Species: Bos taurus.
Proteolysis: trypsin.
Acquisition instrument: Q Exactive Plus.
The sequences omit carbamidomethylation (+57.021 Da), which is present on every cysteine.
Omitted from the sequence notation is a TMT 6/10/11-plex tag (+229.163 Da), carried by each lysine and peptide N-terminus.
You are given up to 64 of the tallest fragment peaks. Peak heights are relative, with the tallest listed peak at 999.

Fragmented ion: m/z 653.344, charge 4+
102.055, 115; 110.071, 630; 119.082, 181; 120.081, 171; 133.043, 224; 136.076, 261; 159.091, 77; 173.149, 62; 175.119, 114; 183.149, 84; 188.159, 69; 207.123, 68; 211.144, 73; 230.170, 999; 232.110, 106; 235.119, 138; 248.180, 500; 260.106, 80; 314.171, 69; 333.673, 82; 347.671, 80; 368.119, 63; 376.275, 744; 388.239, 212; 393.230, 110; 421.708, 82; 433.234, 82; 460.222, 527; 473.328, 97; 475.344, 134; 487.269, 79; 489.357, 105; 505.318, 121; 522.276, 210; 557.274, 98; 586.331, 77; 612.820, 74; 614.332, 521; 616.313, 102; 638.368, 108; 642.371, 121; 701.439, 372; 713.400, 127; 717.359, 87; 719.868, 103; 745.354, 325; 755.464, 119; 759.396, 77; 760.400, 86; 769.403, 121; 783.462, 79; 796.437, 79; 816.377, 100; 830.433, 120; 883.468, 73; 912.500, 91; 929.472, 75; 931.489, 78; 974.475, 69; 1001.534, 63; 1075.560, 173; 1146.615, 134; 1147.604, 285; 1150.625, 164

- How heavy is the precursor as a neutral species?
  2609.347 Da, the result of (m/z minus 1.00728) times 4.

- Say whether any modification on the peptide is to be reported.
  No, there is none to report.

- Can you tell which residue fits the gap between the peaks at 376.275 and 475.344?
  The peaks are 99.069 apart, matching valine (V) with residue mass 99.068.

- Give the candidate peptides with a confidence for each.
  1. GTPEVTCVVVDVGHDDPEVK (99%)

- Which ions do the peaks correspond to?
  376.275 → y1
475.344 → y2
701.439 → y4
931.489 → y6
612.820 → y9^2+
719.868 → y11^2+
769.403 → y12^2+
388.239 → b2
614.332 → b4
713.400 → b5
974.475 → b7
760.400 → y12-H2O^2+
796.437 → b6-H2O
314.171 → internal VVD
368.119 → internal HDD
460.222 → internal VTCV
102.055 → imm E
110.071 → imm H
133.043 → imm C(cam)
230.170 → cleaved tag